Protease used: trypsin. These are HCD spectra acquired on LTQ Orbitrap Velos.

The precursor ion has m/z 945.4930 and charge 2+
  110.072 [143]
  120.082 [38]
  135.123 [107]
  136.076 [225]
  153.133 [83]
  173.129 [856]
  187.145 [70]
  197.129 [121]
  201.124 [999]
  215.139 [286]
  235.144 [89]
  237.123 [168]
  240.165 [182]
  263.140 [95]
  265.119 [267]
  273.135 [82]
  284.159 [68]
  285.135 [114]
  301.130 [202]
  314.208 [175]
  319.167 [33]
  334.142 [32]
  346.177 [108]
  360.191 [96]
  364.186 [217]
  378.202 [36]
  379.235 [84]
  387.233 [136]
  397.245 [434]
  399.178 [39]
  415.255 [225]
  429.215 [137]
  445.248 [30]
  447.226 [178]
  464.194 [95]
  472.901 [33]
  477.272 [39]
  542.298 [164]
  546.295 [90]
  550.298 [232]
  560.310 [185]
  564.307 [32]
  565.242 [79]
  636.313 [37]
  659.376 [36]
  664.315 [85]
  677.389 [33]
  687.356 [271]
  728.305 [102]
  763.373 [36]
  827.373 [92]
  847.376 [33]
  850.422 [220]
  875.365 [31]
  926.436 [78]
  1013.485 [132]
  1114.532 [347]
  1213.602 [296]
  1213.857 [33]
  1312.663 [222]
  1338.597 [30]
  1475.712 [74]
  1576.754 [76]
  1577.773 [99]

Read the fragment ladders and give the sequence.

Precursor: m/z 945.4930; charge: 2+; neutral mass: 1888.971 Da.

y fragments, read from the C-terminus, starting with one water and one proton (19.018):
y1 153.133: +134.115 = K(+6.02)
y2 240.165: +87.032 = S
y3 387.233: +147.068 = F
y4 550.298: +163.065 = Y
y5 687.356: +137.058 = H
y6 850.422: +163.066 = Y
y7 1013.485: +163.063 = Y
y8 1114.532: +101.047 = T
y9 1213.602: +99.070 = V
y10 1312.663: +99.061 = V
Delta (MH+ - last y): 577.32 = an unassigned stretch

b series, reading in from the N-terminus, initial value a proton (1.007):
b2 201.124: +200.117 = maybe L/I + S, or T + V; order not shown
b3 314.208: +113.084 = L/I
b4 415.255: +101.047 = T
b6 677.389: +262.134 = maybe V + Y; order not shown

From b 415.255, y 1312.663 and the neutral mass: 163.07 = Y

Putting the steps together: {200.117}LTYVVTYYHYFSK[Label:13C(6)]. This is not a full sequence. L is written for L/I.

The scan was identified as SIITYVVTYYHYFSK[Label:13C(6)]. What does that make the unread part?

200.117 = SI (calculated 200.116)
Peptide mass: 1888.971 Da (calculated).

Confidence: 99%
Assignments: 153.133 [y1] | 240.165 [y2] | 387.233 [y3] | 550.298 [y4] | 687.356 [y5] | 850.422 [y6] | 1013.485 [y7] | 1114.532 [y8] | 1213.602 [y9] | 1312.663 [y10] | 201.124 [b2] | 314.208 [b3] | 415.255 [b4] | 677.389 [b6] | 135.123 [y1-H2O] | 397.245 [b4-H2O] | 560.310 [b5-H2O] | 659.376 [b6-H2O] | 173.129 [a2] | 187.145 [IT-CO internal] | 197.129 [IT-H2O internal] | 215.139 [IT internal] | 235.144 [YV-CO internal] | 237.123 [TY-CO internal] | 263.140 [YV internal] | 265.119 [TY internal] | 273.135 [YH-CO internal] | 301.130 [YH internal] | 346.177 [TYV-H2O internal] | 360.191 [ITY-H2O internal] | 364.186 [TYV internal] | 378.202 [ITY internal] | 464.194 [YYH internal] | 477.272 [ITYV internal] | 565.242 [TYYH internal] | 110.072 [imm H] | 120.082 [imm F] | 136.076 [imm Y]